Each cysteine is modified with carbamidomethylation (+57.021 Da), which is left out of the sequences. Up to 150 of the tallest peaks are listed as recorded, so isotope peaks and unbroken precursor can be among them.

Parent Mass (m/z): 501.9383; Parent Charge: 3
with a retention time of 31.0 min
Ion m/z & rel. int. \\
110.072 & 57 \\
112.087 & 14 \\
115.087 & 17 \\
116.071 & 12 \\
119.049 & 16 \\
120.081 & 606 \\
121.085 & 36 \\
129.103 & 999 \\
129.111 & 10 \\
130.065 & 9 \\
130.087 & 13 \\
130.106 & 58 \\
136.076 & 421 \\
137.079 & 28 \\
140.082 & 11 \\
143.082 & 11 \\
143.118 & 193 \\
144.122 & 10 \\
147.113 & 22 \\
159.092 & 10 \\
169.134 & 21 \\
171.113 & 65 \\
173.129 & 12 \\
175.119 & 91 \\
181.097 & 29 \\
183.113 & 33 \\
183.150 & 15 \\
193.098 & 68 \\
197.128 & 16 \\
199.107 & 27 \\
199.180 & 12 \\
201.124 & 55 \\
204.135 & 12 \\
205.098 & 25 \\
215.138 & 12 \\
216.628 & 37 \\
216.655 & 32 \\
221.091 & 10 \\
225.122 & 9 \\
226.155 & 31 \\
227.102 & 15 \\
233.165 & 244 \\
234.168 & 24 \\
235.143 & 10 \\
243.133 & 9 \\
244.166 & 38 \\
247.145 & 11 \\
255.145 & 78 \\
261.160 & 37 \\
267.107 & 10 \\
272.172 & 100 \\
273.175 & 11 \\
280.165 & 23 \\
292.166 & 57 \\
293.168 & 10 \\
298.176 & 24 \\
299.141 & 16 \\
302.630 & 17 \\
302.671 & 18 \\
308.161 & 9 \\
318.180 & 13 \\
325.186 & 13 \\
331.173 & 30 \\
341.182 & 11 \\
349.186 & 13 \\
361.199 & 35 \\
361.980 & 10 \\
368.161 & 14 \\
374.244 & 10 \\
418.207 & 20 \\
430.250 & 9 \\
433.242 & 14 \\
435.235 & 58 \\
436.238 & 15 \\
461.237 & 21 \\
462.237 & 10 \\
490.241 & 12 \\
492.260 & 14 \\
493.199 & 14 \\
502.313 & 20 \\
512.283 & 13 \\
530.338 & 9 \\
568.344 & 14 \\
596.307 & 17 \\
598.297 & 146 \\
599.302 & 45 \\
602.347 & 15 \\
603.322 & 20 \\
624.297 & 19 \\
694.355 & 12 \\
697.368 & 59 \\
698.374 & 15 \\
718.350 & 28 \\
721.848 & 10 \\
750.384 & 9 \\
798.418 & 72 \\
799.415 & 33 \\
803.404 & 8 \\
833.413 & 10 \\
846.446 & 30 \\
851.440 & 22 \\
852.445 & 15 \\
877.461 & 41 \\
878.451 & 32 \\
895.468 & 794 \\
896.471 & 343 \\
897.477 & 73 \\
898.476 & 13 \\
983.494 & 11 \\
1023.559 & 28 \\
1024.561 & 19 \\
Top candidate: LFGYKPTVYYPR
Probability: 0.99
Modifications: none
Calculated monoisotopic mass: 1502.7922 Da
Mass error: +0.6 ppm
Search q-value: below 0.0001
Neutral mass: 1502.793 Da
Residues the ladder does not order: L1-F2
Assigned peaks: imm. R-NH3 (112.087) | imm. F (120.081) | imm. F M+1 (121.085) | imm. Y (136.076) | imm. Y M+1 (137.079) | internal-PT-CO (171.113) | internal-TV-CO (173.129) | y1 (175.119) | internal-PT-H2O (181.097) | internal-TV-H2O (183.113) | internal-GY-CO (193.098) | internal-PT (199.107) | internal-TV (201.124) | internal-FG (205.098) | internal-GY (221.091) | internal-KP (226.155) | a2 (233.165) | a2 M+1 (234.168) | y2-NH3 (255.145) | b2 (261.160) | y2 (272.172) | y2 M+1 (273.175) | internal-PTV-H2O (280.165) | internal-YK (292.166) | internal-YK M+1 (293.168) | internal-PTV (298.176) | b3 (318.180) | y5^2+ (349.186) | internal-FGY (368.161) | y3-NH3 (418.207) | y3 (435.235) | y3 M+1 (436.238) | internal-PTVY (461.237) | internal-PTVY M+1 (462.237) | y8^2+ (512.283) | y4 (598.297) | y4 M+1 (599.302) | y5 (697.368) | y5 M+1 (698.374) | y6 (798.418) | y6 M+1 (799.415) | y7-H2O (877.461) | y7-NH3 (878.451) | y7 (895.468) | y7 M+1 (896.471) | y7 M+2 (897.477) | y7 M+3 (898.476) | y8 (1023.559) | y8 M+1 (1024.561)

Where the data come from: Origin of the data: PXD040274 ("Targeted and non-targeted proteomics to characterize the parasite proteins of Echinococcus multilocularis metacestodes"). The sample originates from Echinococcus multilocularis. Recorded for this sample: material: metacestode vesicle tissue; method: nanoLC C18, Q Exactive, data-dependent label-free. The protein sample was treated with trypsin for digestion. These are HCD spectra.